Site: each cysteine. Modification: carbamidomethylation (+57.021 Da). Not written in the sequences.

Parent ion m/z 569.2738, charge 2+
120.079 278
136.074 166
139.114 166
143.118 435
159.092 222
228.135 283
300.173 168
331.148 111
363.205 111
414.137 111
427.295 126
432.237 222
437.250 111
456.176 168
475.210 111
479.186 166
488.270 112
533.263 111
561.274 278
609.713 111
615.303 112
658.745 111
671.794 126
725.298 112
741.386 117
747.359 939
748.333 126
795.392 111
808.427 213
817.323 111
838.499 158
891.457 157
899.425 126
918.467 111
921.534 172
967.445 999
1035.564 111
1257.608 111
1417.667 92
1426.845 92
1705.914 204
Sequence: GLGYWEAWR, probability 0.99
Calculated monoisotopic mass: 1136.5403 Da
Error: -6.4 ppm
Intensity explained: 44%
Cleavages seen: 5 of 8
Neutral mass: 1136.533 Da
Stretches of unproven order: G1-L2, A7-R9
Annotation: 136.074 = Y immonium, 143.118 = a2, 159.092 = W immonium, 228.135 = b3, 432.237 = y3, 561.274 = y4, 747.359 = y5, 967.445 = y7

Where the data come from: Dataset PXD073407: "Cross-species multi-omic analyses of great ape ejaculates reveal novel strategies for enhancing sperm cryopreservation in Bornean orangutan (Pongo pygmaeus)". The study's record names Pan troglodytes and Pongo pygmaeus. Sample details: material: seminal plasma. Proteolysis was carried out with trypsin. Spectra were acquired on Orbitrap Fusion.